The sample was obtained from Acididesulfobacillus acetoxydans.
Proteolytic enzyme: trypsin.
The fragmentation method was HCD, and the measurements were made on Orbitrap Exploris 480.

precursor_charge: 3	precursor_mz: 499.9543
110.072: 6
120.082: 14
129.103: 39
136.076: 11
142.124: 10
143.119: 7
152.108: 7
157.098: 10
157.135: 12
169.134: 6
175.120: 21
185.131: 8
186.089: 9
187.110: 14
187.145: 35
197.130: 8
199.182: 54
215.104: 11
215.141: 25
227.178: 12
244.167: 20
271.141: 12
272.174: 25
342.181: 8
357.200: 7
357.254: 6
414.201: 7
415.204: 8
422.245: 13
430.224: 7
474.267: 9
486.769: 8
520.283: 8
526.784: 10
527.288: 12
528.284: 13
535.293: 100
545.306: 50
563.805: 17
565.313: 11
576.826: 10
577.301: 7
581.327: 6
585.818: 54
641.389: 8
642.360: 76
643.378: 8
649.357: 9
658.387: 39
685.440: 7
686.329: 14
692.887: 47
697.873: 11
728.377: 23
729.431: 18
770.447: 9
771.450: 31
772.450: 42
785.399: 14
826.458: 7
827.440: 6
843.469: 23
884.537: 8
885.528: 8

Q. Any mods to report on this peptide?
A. No, nothing to report.

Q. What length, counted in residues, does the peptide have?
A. 14 residues.

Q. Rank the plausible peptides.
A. LTITPEAAGEIARR (prob. 0.99)

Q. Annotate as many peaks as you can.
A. internal IA-CO 157.135; y1 175.120; internal IA 185.131; a2 187.145; b2-H2O 197.130; b2 215.141; y8 2+ 422.245; y9 2+ 486.769; y10-NH3 2+ 526.784; y10-NH3 2+ isotope 527.288; y10 2+ 535.293; y11-NH3 2+ 577.301; y11 2+ 585.818; y12 2+ 642.360; y13 2+ 692.887; y7 772.450; y8-NH3 826.458
Probably mixed in: GVNALAEAVR [z=2] - b2 157.098; b3 271.141; b4 342.181; y4 474.267; y5 545.306; y6 658.387; y7 729.431; y8 843.469